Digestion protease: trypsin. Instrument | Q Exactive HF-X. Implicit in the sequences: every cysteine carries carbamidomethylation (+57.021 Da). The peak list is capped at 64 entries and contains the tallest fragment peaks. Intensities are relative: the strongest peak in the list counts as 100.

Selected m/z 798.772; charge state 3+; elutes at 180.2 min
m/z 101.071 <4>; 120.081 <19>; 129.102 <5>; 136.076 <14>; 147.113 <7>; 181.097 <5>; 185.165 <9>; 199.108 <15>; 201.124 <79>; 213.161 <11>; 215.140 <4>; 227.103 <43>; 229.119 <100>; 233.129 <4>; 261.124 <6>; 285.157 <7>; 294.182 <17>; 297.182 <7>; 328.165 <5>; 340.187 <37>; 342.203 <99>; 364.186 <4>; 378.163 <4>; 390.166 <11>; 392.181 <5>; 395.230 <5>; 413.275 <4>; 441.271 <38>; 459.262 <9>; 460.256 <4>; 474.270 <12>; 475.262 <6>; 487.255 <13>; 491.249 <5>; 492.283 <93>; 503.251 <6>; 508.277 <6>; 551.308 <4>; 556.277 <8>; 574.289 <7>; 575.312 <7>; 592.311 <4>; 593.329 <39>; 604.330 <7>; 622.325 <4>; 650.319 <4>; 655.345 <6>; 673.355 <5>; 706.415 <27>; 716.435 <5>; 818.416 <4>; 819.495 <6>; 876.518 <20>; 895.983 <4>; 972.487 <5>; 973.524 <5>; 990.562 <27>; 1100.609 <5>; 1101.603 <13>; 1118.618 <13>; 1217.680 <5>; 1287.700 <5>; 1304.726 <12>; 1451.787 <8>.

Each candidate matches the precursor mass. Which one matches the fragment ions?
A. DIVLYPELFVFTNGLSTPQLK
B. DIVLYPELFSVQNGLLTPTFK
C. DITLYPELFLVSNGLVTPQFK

B = DIVLYPELFSVQNGLLTPTFK. For the b and y ions, the match counts are 7 for A, 17 for B and 4 for C.

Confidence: 95%
Alternatives: DILVYPELFSVQNGLLTPTFK [5%]
Interpreted peaks (top candidate): 101.071 immonium Q, 120.081 immonium F, 129.102 y1-H2O, 136.076 immonium Y, 147.113 y1, 181.097 int. TP-H2O, 185.165 int. IV-CO, 199.108 int. TP, 201.124 a2, 213.161 int. IV, 215.140 int. LT, 227.103 int. PE, 229.119 b2, 233.129 int. YP-CO, 261.124 int. YP, 285.157 int. NGL, 294.182 y2, 340.187 int. PEL, 390.166 int. YPE, 395.230 y3, 413.275 a4, 441.271 b4, 474.270 y4-H2O, 475.262 y4-NH3, 487.255 int. PELF, 492.283 y4, 503.251 int. LYPE, 551.308 y10-NH3++, 574.289 int. PELFS, 575.312 y5-H2O, 593.329 y5, 604.330 b5, 673.355 int. PELFSV, 706.415 y6, 819.495 y7, 876.518 y8, 895.983 y16++, 973.524 y9-NH3, 990.562 y9, 1100.609 y10-H2O, 1101.603 y10-NH3, 1118.618 y10, 1217.680 y11, 1287.700 y12-NH3, 1304.726 y12, 1451.787 y13